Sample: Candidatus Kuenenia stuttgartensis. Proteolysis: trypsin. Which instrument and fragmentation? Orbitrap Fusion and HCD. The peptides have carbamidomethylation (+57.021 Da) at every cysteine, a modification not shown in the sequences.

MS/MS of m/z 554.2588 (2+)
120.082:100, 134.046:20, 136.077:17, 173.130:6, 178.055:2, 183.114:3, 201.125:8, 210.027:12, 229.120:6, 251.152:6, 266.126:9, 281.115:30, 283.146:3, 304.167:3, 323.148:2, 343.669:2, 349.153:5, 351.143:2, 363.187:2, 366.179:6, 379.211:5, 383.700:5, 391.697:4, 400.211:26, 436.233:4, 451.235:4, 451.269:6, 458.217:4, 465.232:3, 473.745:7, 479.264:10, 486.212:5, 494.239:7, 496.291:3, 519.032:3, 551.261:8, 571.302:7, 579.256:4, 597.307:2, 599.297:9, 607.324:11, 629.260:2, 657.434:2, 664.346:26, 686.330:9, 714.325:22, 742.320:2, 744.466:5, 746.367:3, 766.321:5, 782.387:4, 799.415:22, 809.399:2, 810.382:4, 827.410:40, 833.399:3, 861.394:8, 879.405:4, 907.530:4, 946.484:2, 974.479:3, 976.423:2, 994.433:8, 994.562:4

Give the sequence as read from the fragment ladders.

The 2+ precursor at m/z 554.2588 corresponds to a neutral mass of 1106.503 Da.

y-ion series, C-terminus onward, starting at 19.018 (water plus a proton):
y1 134.046: +115.028 = D
y2 281.115: +147.069 = F
y ion 629.260: +348.145 = residues left unassigned
y ion 766.321: +137.061 = H
y ion 879.405: +113.084 = L/I
y ion 994.433: +115.028 = D
From the end of the y ladder to the whole peptide (MH+): 113.08 = L/I

In the b series, reading runs from the N-terminus and begins at a proton (1.007):
b2 229.120: +228.113 = a gap, perhaps D + L/I, or E + V, or M + P
b4 479.264: +250.144 = a gap, perhaps H + L/I
b5 607.324: +128.060 = Q
b6 664.346: +57.022 = G
b7 827.410: +163.064 = Y
b8 974.479: +147.069 = F
Spacing between the final b ion and MH+ minus water: 115.02 = D

Matched peptide: IDIHQGYFD. Calculated mass: 1106.503 Da. These steps cannot tell L from I.

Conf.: 99%
Fragment matches: 120.082 -> F immonium, 827.410 -> b7, 281.115 -> y2, 664.346 -> b6, 799.415 -> a7, 134.046 -> y1, 136.077 -> Y immonium, 607.324 -> b5, 479.264 -> b4, 266.126 -> internal HQ, 994.433 -> y8, 861.394 -> y7-H2O, 201.125 -> a2, 494.239 -> internal DIHQ, 366.179 -> internal DIH, 229.120 -> b2, 451.269 -> a4, 251.152 -> internal IH, 486.212 -> internal HQGY, 766.321 -> y6, 379.211 -> internal IHQ, 349.153 -> internal QGY, 879.405 -> y7, 436.233 -> internal IHQG, 810.382 -> b7-NH3, 974.479 -> b8, 304.167 -> b5 2+, 323.148 -> internal HQG, 946.484 -> a8, 809.399 -> b7-H2O, 629.260 -> y5, 976.423 -> y8-H2O